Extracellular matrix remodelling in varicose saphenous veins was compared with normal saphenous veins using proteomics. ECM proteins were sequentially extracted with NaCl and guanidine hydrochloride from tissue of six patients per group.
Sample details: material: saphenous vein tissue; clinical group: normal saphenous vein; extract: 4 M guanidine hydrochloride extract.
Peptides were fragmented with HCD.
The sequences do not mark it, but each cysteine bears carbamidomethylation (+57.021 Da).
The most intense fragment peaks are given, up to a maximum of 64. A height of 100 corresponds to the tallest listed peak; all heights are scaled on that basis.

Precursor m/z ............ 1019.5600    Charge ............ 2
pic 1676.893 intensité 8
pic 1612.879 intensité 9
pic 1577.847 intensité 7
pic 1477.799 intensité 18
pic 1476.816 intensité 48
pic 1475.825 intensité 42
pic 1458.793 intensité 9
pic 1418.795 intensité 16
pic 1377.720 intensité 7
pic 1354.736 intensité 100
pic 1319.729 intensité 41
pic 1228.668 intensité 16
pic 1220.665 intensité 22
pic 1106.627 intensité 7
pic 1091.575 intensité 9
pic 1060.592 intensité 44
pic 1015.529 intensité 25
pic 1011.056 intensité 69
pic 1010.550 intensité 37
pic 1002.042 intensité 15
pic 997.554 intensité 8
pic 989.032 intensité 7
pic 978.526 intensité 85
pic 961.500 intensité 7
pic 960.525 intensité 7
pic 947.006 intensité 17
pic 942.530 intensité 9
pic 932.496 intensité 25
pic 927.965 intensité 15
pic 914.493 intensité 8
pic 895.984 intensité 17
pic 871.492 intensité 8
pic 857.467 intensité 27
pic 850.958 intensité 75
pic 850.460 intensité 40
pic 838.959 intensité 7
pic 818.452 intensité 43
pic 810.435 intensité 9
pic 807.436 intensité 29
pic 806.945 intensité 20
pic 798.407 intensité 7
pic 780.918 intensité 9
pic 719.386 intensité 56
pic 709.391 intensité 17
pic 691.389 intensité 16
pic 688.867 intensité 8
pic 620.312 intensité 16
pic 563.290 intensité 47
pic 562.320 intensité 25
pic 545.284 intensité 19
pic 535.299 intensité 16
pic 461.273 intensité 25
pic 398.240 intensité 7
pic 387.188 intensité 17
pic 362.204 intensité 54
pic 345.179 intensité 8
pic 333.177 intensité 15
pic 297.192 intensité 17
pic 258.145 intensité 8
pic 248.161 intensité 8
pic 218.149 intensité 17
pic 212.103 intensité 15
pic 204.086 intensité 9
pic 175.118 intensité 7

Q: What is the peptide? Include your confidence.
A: GPGLTHGVVNKPATFTVNTK
Probability correct: 0.99

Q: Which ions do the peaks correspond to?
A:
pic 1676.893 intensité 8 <b_17>
pic 1612.879 intensité 9 <y_15>
pic 1577.847 intensité 7 <b_16>
pic 1477.799 intensité 18 <none>
pic 1476.816 intensité 48 <b_15>
pic 1475.825 intensité 42 <y_14>
pic 1458.793 intensité 9 <b_15-H2O>
pic 1418.795 intensité 16 <y_13>
pic 1377.720 intensité 7 <none>
pic 1354.736 intensité 100 <none>
pic 1319.729 intensité 41 <y_12>
pic 1228.668 intensité 16 <b_13>
pic 1220.665 intensité 22 <y_11>
pic 1106.627 intensité 7 <y_10>
pic 1091.575 intensité 9 <none>
pic 1060.592 intensité 44 <b_11>
pic 1015.529 intensité 25 <none>
pic 1011.056 intensité 69 <parent-NH3++>
pic 1010.550 intensité 37 <parent-H2O++>
pic 1002.042 intensité 15 <none>
pic 997.554 intensité 8 <none>
pic 989.032 intensité 7 <none>
pic 978.526 intensité 85 <y_9>
pic 961.500 intensité 7 <y_9-NH3>
pic 960.525 intensité 7 <y_9-H2O>
pic 947.006 intensité 17 <none>
pic 942.530 intensité 9 <y_18++>
pic 932.496 intensité 25 <b_10>
pic 927.965 intensité 15 <none>
pic 914.493 intensité 8 <b_10-H2O>
pic 895.984 intensité 17 <b_18++>
pic 871.492 intensité 8 <none>
pic 857.467 intensité 27 <y_16++>
pic 850.958 intensité 75 <none>
pic 850.460 intensité 40 <none>
pic 838.959 intensité 7 <b_17++>
pic 818.452 intensité 43 <b_9>
pic 810.435 intensité 9 <y_7>
pic 807.436 intensité 29 <none>
pic 806.945 intensité 20 <y_15++>
pic 798.407 intensité 7 <none>
pic 780.918 intensité 9 <b_16-NH3++>
pic 719.386 intensité 56 <b_8>
pic 709.391 intensité 17 <y_6>
pic 691.389 intensité 16 <a_8>
pic 688.867 intensité 8 <none>
pic 620.312 intensité 16 <b_7>
pic 563.290 intensité 47 <b_6>
pic 562.320 intensité 25 <y_5>
pic 545.284 intensité 19 <b_6-H2O>
pic 535.299 intensité 16 <a_6>
pic 461.273 intensité 25 <y_4>
pic 398.240 intensité 7 <internal-KPAT>
pic 387.188 intensité 17 <none>
pic 362.204 intensité 54 <y_3>
pic 345.179 intensité 8 <y_3-NH3>
pic 333.177 intensité 15 <none>
pic 297.192 intensité 17 <internal-KPA>
pic 258.145 intensité 8 <none>
pic 248.161 intensité 8 <y_2>
pic 218.149 intensité 17 <none>
pic 212.103 intensité 15 <b_3>
pic 204.086 intensité 9 <none>
pic 175.118 intensité 7 <none>

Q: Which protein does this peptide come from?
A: Filamin-A (FLNA, P21333), residues 1872 to 1891.

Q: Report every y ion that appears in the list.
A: y2, y3, y4, y5, y6, y7, y9, y10, y11, y12, y13, y14, y15, y16 and y18.